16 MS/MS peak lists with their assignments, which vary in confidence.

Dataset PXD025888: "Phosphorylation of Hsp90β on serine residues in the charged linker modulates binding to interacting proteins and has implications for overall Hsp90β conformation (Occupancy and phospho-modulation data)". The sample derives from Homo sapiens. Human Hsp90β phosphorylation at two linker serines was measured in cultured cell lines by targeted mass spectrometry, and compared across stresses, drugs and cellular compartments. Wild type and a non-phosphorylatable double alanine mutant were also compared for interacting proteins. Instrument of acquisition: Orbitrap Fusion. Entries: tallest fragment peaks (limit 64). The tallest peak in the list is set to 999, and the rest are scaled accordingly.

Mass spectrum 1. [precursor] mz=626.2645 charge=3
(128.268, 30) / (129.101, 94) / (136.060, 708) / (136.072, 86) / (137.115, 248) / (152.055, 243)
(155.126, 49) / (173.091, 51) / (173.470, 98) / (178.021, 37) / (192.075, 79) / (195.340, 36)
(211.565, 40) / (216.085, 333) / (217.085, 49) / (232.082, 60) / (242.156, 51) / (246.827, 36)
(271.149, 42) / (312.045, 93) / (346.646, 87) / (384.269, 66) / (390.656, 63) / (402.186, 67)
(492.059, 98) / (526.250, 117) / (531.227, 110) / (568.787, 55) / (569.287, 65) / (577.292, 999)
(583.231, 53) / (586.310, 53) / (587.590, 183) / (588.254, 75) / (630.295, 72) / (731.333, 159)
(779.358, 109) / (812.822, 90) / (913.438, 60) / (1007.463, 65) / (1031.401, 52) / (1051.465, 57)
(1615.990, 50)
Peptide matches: no reliable match
Observed mass: 1875.772 Da

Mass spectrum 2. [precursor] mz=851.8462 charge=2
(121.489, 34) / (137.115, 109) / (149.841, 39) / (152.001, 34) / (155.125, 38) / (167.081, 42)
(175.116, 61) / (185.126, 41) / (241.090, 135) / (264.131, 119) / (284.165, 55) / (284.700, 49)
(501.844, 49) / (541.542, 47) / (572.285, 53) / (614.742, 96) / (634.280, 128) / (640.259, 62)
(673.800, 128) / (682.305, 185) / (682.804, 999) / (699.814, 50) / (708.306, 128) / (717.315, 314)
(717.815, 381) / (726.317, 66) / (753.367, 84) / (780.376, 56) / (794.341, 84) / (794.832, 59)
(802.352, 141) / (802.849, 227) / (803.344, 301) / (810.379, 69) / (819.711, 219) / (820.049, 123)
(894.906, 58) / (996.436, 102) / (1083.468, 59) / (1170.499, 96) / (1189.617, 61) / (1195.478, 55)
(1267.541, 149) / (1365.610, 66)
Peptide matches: {"GNS(ph)PPSSGEAC(cam)R(+10)EEK(+8)": "99%"}
Observed mass: 1701.678 Da
Peak identities: 137.115: y1-H2O+, 155.125: y1+, 241.090: b3-H3PO4+, 284.165: y2+, 634.280: y11++, 673.800: y12-H2O++, 682.804: y12++, 717.315: y13-H3PO4++, 717.815: y13-H3PO4++ isotope, 802.849: p-H3PO4++, 803.344: p-H3PO4++ isotope, 810.379: y6+, 996.436: y8+, 1083.468: y9+, 1170.499: y10+, 1267.541: y11+

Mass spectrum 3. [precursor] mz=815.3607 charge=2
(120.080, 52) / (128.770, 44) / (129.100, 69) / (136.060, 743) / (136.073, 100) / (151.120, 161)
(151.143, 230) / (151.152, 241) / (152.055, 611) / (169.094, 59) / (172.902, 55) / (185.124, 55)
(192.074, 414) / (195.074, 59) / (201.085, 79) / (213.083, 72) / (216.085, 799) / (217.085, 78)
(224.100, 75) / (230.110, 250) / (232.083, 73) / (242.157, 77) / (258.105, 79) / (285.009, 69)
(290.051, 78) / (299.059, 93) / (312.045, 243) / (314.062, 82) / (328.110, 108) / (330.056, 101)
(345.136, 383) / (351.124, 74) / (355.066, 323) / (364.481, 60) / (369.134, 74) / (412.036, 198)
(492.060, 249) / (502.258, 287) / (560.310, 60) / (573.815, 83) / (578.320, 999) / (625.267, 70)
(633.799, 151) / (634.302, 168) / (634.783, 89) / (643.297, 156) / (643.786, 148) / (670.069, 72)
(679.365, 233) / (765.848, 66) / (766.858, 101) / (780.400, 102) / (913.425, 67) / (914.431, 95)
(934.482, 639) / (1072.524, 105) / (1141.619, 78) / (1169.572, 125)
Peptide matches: {"TQDPSS(ph)PGTTPPQAR(+10)": "95%"}
Observed mass: 1628.707 Da
Peak identities: 185.124: y1+, 213.083: b2-NH3+, 230.110: b2+, 328.110: b3-NH3+, 345.136: b3+, 502.258: y10-H3PO4++, 578.320: y5+, 679.365: y6+, 934.482: y9+

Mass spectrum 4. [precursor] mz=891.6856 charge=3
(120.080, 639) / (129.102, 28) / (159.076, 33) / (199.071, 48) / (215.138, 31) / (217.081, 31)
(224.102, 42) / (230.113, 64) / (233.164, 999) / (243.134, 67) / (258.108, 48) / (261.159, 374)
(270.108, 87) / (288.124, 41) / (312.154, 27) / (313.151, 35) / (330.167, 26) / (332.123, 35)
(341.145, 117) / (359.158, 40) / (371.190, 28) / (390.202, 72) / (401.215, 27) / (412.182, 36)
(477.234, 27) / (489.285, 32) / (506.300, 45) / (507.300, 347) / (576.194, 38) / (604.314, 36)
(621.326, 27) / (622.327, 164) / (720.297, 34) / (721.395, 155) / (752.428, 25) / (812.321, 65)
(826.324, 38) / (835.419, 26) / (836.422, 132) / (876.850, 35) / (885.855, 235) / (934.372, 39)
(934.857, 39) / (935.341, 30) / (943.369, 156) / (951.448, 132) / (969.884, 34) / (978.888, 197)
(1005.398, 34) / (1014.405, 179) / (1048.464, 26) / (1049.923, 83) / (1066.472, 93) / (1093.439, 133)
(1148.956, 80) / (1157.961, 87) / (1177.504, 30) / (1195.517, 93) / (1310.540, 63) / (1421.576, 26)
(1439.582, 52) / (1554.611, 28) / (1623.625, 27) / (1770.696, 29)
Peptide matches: {"FLESAAADFS(ph)DEDEDDDVDGR(+10)EK(+8)": "99%"}
Observed mass: 2672.035 Da
Peak identities: 120.080: F immonium, 159.076: int(SA), 199.071: int(ES-H2O), 215.138: int(LE-CO), 217.081: int(ES), 230.113: int(SAA), 233.164: a2+, 243.134: int(LE), 258.108: int(AAD), 261.159: b2+, 270.108: int(ESA-H2O), 288.124: int(ESA), 312.154: int(LES-H2O), 330.167: int(LES), 359.158: int(ESAA), 390.202: b3+, 477.234: b4+, 489.285: y4-H2O+, 507.300: y4+, 604.314: y5-H2O+, 622.327: y5+, 720.297: y12++, 721.395: y6+, 812.321: y14-H3PO4++, 836.422: y7+, 885.855: y15-H3PO4++, 943.369: y16-H3PO4++, 951.448: y8+, 978.888: y17-H3PO4++, 1014.405: y18-H3PO4++, 1048.464: y9-H2O+, 1049.923: y19-H3PO4++, 1066.472: y9+, 1093.439: y20-H3PO4++, 1157.961: y21-H3PO4++, 1177.504: y10-H2O+, 1195.517: y10+, 1310.540: y11+, 1421.576: y12-H2O+, 1439.582: y12+, 1554.611: y13+, 1623.625: y14-H3PO4+, 1770.696: y15-H3PO4+

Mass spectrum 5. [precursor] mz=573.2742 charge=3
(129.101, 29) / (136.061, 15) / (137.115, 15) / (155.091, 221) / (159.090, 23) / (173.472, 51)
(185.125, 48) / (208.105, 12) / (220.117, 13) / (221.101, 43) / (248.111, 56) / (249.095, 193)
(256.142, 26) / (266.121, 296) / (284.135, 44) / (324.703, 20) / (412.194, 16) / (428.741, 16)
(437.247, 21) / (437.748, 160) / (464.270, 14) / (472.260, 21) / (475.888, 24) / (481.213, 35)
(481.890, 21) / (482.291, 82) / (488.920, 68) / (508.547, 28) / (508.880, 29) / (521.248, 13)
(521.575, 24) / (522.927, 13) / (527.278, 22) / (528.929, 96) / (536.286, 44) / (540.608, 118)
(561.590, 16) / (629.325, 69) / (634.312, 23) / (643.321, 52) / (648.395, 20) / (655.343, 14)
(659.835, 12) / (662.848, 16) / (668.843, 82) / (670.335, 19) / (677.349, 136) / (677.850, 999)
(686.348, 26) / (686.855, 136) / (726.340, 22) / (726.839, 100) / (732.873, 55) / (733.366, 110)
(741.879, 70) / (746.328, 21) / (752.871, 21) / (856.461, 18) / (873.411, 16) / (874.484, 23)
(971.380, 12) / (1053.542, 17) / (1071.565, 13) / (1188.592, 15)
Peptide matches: {"HQPWQS(ph)PER(+10)PLSR(+10)": "99%"}
Observed mass: 1716.801 Da
Peak identities: 159.090: W immonium, 185.125: y1+, 248.111: b2-H2O+, 249.095: b2-NH3+, 256.142: int(PW-CO), 266.121: b2+, 284.135: int(PW), 324.703: y5++, 412.194: int(QPW), 428.741: y7-H2O++, 437.748: y7++, 472.260: y8-H3PO4++, 482.291: y4+, 521.248: y8++, 536.286: y9-H3PO4++, 540.608: p-H3PO4+++, 629.325: y10-H3PO4++, 648.395: y5+, 677.850: y11-H3PO4++, 726.839: y11++, 741.879: y12-H3PO4++, 746.328: b6-H3PO4+, 874.484: y7+, 1071.565: y9-H3PO4+

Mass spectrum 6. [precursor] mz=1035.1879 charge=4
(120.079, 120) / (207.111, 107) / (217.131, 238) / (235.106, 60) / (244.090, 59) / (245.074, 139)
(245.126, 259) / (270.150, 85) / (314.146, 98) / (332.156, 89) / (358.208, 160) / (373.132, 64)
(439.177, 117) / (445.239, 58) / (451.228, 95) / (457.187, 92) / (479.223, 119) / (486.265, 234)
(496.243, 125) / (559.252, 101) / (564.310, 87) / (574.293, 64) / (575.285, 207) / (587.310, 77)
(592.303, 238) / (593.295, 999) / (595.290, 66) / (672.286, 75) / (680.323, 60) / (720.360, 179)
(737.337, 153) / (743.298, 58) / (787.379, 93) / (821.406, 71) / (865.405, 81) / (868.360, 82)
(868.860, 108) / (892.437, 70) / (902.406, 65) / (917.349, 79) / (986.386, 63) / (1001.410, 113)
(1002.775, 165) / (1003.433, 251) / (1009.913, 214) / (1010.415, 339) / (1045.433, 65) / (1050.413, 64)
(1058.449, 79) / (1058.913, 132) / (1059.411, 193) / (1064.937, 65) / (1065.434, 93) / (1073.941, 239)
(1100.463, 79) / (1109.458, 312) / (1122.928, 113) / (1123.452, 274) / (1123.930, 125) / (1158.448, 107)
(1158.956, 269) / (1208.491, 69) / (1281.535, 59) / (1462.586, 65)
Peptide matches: {"FSPFLQTAEDNTQDEVAGAPADHHGPS(ph)DEEQGSPPEDK(+8)": "99%"}
Observed mass: 4136.722 Da
Peak identities: 120.079: F immonium, 207.111: a2+, 217.131: int(PF-CO), 235.106: b2+, 244.090: int(QD), 245.074: int(ED), 245.126: int(PF), 270.150: y2+, 314.146: b3-H2O+, 332.156: b3+, 358.208: int(PFL), 373.132: int(QDE), 439.177: int(PPED), 445.239: int(SPFL), 451.228: a4+, 479.223: b4+, 486.265: int(PFLQ), 496.243: y4+, 564.310: a5+, 574.293: b5-H2O+, 575.285: y5-H2O+, 587.310: int(PFLQT), 592.303: b5+, 593.295: y5+, 680.323: y6+, 720.360: b6+, 737.337: y7+, 821.406: b7+, 865.405: y8+, 868.360: y16-H3PO4++, 868.860: y16-H3PO4++ isotope, 892.437: b8+, 917.349: y16++, 1001.410: y28+++, 1009.913: y19-H3PO4++, 1010.415: y19-H3PO4++ isotope, 1045.433: y20-H3PO4++, 1050.413: y19-NH3++, 1058.913: y19++, 1059.411: y19++ isotope, 1073.941: y21-H3PO4++, 1109.458: y22-H3PO4++, 1122.928: y21++, 1158.448: y22++, 1158.956: y22++ isotope, 1281.535: b24-NH3++

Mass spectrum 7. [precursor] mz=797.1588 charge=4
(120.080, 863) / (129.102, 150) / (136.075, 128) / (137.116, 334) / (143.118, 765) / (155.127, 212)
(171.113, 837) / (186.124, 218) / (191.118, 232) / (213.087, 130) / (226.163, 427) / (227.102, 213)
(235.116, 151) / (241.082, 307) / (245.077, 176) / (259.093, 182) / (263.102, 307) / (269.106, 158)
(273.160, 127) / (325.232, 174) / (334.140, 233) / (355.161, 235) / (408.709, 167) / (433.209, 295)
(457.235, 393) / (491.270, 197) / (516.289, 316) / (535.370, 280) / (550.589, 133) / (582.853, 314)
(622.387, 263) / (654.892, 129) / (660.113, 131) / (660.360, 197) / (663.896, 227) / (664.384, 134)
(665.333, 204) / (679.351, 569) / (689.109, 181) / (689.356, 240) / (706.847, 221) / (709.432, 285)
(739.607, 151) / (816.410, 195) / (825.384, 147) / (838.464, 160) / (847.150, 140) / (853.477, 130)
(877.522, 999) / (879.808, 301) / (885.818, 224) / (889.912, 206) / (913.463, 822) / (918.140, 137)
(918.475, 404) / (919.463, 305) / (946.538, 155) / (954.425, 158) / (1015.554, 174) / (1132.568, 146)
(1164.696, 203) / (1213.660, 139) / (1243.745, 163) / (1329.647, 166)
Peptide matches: no reliable match
Observed mass: 3184.606 Da

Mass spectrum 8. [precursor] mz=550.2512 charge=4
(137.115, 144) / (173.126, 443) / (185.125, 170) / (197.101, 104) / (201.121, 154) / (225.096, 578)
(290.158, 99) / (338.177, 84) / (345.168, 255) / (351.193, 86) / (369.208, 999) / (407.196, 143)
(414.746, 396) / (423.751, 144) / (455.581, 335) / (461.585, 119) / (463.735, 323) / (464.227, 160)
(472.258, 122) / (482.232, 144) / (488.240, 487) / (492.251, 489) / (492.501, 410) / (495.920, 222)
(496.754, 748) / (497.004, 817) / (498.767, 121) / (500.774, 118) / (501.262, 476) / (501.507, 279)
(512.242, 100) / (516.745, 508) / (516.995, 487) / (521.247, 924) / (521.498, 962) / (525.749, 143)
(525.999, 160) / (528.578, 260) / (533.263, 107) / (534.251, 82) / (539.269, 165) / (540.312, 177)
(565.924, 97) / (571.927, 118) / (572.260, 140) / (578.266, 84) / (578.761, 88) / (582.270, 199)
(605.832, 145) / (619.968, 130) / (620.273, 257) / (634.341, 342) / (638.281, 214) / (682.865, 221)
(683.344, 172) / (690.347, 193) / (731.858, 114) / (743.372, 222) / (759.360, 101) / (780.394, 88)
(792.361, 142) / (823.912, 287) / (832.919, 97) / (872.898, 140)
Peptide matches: {"HSLSGSS(ph)PGMK(+8)DIPR(+10)T(ph)PSR(+10)": "55%", "HSLSGS(ph)SPGMK(+8)DIPR(+10)T(ph)PSR(+10)": "20%", "HSLS(ph)GSSPGMK(+8)DIPR(+10)T(ph)PSR(+10)": "15%"}
The site of the modification is ambiguous.
Observed mass: 2196.976 Da
Peak identities for the leading candidate: 185.125: y1+, 197.101: a2+, 225.096: b2+, 338.177: b3+, 345.168: int(SLSG), 351.193: y3-H2O+, 369.208: y3+, 407.196: y6++, 414.746: y7-H3PO4++, 463.735: y7++, 472.258: y8-H3PO4++, 482.232: b5+, 488.240: y12+++, 512.242: y8-H2O++, 521.247: y8++, 525.749: p-H3PO4++++, 525.999: p-H3PO4++++ isotope, 540.312: y9-H3PO4++, 605.832: y10-H3PO4++, 634.341: y11-H3PO4++, 638.281: b7-H3PO4+, 682.865: y12-H3PO4++, 731.858: y12++, 792.361: b9-H3PO4+

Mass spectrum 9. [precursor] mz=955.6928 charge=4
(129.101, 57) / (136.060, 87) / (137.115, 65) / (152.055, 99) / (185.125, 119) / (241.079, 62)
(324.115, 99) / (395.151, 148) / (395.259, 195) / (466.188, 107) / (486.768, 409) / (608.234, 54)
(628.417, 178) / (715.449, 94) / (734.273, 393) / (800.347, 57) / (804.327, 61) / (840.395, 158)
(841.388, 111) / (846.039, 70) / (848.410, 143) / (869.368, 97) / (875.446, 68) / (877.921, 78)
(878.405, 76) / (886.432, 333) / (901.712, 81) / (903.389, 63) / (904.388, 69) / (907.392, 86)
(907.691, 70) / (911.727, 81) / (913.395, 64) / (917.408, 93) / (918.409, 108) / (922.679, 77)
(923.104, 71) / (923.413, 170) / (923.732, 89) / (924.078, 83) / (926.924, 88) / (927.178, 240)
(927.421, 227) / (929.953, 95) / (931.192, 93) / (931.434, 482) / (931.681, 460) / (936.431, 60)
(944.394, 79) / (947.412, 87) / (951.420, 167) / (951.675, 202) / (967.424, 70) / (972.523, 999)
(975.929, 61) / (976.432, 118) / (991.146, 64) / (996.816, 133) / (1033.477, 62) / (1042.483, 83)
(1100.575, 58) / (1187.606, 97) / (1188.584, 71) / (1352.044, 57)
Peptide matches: no peptide assigned
Observed mass: 3818.742 Da

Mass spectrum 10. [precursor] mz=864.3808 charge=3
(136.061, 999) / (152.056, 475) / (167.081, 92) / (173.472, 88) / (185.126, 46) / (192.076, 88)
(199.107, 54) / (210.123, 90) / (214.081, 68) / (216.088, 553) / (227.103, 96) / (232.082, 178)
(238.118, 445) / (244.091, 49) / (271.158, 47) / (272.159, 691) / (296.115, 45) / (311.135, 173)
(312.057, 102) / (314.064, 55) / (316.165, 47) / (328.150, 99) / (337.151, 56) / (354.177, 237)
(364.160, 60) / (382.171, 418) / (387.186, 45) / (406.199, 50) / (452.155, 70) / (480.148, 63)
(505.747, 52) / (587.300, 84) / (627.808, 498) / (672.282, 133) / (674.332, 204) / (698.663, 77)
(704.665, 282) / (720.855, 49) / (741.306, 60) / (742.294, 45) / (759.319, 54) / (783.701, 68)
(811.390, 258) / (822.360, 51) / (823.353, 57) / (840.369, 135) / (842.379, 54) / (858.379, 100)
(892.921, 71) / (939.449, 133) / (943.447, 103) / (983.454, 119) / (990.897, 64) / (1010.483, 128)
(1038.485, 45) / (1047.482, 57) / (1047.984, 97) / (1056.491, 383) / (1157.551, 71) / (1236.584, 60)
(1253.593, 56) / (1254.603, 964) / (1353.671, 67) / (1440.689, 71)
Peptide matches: {"SGS(ph)PAPETTNESVPFAQHSSLDSR(+10)": "85%", "S(ph)GSPAPETTNESVPFAQHSSLDSR(+10)": "15%"}
The site of the modification is ambiguous.
Observed mass: 2590.121 Da
Peak identities for the leading candidate: 185.126: y1+, 199.107: int(PE-CO), 214.081: b3-H3PO4+, 227.103: int(PE), 244.091: int(NE), 272.159: y2+, 311.135: b4-H3PO4+, 312.057: b3+, 316.165: int(PFA), 328.150: int(PET), 382.171: b5-H3PO4+, 387.186: y3+, 406.199: y7++, 452.155: a5+, 480.148: b5+, 505.747: y9++, 587.300: y5+, 627.808: y11++, 672.282: int(PETTNE), 674.332: y6+, 720.855: y13++, 811.390: y7+, 858.379: p-H2O+++, 892.921: y16++, 939.449: y8+, 943.447: y17++, 1010.483: y9+, 1047.482: y19-H2O++, 1047.984: y19-NH3++, 1056.491: y19++, 1157.551: y10+, 1236.584: y11-H2O+, 1254.603: y11+, 1353.671: y12+

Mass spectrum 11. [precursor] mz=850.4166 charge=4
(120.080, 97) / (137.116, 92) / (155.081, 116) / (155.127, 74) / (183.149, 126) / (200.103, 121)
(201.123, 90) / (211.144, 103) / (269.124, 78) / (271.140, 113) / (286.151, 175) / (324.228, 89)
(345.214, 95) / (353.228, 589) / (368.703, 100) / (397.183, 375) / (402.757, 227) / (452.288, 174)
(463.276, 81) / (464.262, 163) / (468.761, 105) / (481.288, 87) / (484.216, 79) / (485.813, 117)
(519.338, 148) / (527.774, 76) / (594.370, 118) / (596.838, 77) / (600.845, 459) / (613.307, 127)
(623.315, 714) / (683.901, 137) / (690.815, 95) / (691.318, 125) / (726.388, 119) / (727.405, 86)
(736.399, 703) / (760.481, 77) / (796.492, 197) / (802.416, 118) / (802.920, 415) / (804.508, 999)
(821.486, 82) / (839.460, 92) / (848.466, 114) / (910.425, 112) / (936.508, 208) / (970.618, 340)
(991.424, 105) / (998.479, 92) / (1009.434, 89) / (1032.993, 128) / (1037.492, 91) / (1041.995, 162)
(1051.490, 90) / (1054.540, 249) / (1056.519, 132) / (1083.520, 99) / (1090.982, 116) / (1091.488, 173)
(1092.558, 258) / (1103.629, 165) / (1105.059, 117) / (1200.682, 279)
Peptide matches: unknown
Observed mass: 3397.637 Da

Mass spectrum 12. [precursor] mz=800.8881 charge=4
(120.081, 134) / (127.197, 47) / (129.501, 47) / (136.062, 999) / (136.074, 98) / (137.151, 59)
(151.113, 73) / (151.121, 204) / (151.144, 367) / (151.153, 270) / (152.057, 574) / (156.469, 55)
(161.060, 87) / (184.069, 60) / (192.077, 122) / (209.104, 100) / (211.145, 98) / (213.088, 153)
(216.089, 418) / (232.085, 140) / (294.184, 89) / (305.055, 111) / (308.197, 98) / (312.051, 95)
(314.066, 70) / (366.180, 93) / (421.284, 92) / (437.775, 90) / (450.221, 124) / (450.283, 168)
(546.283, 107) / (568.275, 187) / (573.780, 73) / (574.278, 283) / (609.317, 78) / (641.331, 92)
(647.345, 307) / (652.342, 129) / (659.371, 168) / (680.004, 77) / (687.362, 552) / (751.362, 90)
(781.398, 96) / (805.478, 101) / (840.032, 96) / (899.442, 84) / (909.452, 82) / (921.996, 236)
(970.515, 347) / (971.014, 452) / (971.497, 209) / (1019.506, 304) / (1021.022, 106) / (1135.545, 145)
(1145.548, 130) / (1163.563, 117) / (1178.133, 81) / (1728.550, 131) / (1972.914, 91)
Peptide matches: no confident match
Observed mass: 3199.523 Da

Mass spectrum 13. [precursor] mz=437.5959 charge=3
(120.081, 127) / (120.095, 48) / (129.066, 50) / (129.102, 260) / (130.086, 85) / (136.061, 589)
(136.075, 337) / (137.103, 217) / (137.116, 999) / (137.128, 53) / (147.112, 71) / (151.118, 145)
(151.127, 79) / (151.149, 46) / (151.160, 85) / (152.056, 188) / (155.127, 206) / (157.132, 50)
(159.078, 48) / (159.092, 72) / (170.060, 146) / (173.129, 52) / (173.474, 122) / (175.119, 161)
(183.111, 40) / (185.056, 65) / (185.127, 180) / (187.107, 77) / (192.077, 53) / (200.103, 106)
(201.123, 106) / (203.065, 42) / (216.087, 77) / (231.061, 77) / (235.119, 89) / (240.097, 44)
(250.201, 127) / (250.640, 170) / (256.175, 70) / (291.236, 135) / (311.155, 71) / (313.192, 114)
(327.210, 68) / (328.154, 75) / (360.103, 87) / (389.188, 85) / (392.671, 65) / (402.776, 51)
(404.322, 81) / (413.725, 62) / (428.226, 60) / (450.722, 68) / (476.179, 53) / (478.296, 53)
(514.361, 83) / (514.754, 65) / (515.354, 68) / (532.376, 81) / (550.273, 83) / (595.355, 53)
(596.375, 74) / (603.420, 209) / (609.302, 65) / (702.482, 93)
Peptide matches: unknown
Observed mass: 1309.766 Da

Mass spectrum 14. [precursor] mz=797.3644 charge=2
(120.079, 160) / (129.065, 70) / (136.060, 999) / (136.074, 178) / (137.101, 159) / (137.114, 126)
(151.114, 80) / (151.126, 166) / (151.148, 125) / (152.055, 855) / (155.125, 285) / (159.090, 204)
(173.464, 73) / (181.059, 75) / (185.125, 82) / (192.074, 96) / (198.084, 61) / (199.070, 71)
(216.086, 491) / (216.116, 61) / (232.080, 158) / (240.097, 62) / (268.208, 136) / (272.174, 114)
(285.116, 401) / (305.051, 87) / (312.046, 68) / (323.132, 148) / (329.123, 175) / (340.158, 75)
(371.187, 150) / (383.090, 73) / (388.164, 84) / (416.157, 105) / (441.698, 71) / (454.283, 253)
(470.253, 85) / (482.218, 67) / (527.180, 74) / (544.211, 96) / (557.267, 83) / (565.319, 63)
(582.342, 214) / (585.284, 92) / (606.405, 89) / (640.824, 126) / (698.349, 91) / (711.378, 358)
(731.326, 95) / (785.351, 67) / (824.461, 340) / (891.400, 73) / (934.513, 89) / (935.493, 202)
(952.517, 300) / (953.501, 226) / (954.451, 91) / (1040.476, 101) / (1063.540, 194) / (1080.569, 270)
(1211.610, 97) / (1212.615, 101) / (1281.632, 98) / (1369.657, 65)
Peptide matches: {"TNS(ph)MQQLEQWIK(+8)": "98%"}
Observed mass: 1592.714 Da
Peak identities: 137.114: y1-H2O+, 155.125: y1+, 159.090: W immonium, 198.084: b2-H2O+, 199.070: b2-NH3+, 268.208: y2+, 285.116: b3-H3PO4+, 371.187: int(QLE), 383.090: b3+, 388.164: int(MQQ), 416.157: b4-H3PO4+, 454.283: y3+, 544.211: b5-H3PO4+, 557.267: int(LEQW), 565.319: y4-NH3+, 582.342: y4+, 640.824: y10-H3PO4++, 711.378: y5+, 785.351: b7-H3PO4+, 824.461: y6+, 934.513: y7-H2O+, 935.493: y7-NH3+, 952.517: y7+, 1063.540: y8-NH3+, 1080.569: y8+, 1211.610: y9+, 1212.615: y9+ isotope

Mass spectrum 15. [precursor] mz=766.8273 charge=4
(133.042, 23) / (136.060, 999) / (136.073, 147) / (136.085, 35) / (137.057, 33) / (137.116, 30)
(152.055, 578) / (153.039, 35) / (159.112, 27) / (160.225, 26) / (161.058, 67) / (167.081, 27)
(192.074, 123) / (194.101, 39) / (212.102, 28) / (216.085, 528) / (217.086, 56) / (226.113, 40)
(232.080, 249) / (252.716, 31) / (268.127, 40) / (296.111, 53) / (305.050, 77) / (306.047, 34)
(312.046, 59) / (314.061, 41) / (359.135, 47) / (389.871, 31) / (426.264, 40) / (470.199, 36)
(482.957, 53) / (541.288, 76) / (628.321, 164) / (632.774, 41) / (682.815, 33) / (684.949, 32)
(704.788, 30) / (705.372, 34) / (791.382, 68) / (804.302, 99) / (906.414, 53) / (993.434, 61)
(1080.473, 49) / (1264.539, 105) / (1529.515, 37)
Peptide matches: no reliable match
Observed mass: 3063.280 Da

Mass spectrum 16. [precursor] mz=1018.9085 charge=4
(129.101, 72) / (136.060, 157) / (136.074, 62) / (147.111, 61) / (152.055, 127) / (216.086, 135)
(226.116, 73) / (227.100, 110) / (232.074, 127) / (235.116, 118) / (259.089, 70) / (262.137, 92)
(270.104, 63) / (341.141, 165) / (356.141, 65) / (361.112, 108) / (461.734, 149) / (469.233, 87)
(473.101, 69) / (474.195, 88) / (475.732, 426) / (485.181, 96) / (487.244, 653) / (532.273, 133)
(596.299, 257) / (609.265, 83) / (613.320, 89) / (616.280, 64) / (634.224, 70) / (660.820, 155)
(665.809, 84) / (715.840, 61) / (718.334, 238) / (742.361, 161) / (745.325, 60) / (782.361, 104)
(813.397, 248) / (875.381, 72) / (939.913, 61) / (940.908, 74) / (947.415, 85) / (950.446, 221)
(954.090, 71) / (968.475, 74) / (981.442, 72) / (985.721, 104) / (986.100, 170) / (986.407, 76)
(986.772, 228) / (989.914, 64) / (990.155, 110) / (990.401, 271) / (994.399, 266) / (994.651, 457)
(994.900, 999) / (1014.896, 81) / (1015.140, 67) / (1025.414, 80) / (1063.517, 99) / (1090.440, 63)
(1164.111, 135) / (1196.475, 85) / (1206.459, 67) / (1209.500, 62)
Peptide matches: {"LLRDDEAHLQEDQGEEEC(cam)FHDC(cam)SAS(ph)FEEEPGADK": "75%", "LLRDDEAHLQEDQGEEEC(cam)FHDC(cam)S(ph)ASFEEEPGADK": "20%"}
The site of the modification is ambiguous.
Observed mass: 4071.605 Da
Peak identities for the leading candidate: 129.101: y1-H2O+, 147.111: y1+, 226.116: int(PGA), 227.100: int(EP), 235.116: y5-H2O++, 259.089: int(EE), 262.137: y2+, 341.141: int(PGAD), 356.141: int(EEP), 469.233: y5-H2O+, 475.732: b8++, 485.181: int(EEEP), 487.244: y5+, 532.273: b9++, 596.299: b10++, 613.320: b5+, 616.280: y6+, 660.820: b11++, 718.334: b12++, 742.361: b6+, 745.325: y7+, 782.361: b13++, 813.397: b7+, 875.381: b15++, 939.913: b16++, 950.446: b8+, 994.399: p-H3PO4++++, 994.651: p-H3PO4++++ isotope, 994.900: p-H3PO4++++ 2nd isotope, 1090.440: y10-H3PO4+